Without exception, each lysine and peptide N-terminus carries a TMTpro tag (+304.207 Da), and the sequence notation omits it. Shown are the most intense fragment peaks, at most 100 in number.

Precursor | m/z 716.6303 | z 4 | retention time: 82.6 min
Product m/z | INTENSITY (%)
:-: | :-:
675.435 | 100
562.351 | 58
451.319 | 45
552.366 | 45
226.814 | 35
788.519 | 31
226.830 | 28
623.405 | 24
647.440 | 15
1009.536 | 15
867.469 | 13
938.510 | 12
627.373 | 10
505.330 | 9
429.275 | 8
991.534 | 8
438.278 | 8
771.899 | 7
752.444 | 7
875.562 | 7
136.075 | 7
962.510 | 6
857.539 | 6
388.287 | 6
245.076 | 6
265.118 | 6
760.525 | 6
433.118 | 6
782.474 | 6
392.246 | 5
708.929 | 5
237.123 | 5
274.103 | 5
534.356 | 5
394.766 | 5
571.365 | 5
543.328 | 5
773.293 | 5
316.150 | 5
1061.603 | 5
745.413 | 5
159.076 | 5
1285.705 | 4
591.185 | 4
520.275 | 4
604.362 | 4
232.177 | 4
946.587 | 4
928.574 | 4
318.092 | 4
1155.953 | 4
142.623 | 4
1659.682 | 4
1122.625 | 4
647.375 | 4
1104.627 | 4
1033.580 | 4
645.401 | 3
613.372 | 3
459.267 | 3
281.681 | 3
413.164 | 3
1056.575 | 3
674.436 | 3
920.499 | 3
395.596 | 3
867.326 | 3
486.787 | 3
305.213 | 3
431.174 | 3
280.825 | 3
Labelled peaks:
ion	m/z
y1	451.319
y2	552.366
y3	623.405
y4	752.444
y5	867.469
y6	938.510
y8	1122.625
b1	392.246
b2	505.330
b3	562.351
b4	675.435
b5	788.519
b7	946.587
y6-18	920.499
y7-18	991.534
y8-18	1104.627
b6-18	857.539
b7-18	928.574
a3	534.356
a4	647.440
a5	760.525
internal SA	159.076
internal TY-28	237.123
internal DE	245.076
internal TY	265.118
internal SAD	274.103
internal DVT	316.150
internal DSD	318.092
internal DDVT	431.174
internal DSDD	433.118
Y immonium	136.075
intact tag	305.213
Peptide call: SLGLISADSDDVTYIAADEATK
Posterior probability: 99%
Modifications: only the fixed ones
Molecular formula: C112[13C]14H205N25[15N]4O45
Theoretical neutral mass: 2862.4995 Da
Error: -2.6 ppm
Intensity explained: 65%
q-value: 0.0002
Order not fixed by the main ion series: S6-A7, D8-Y14, I15-A16

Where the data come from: Digestion was done with trypsin. Data were collected on Orbitrap Fusion Lumos.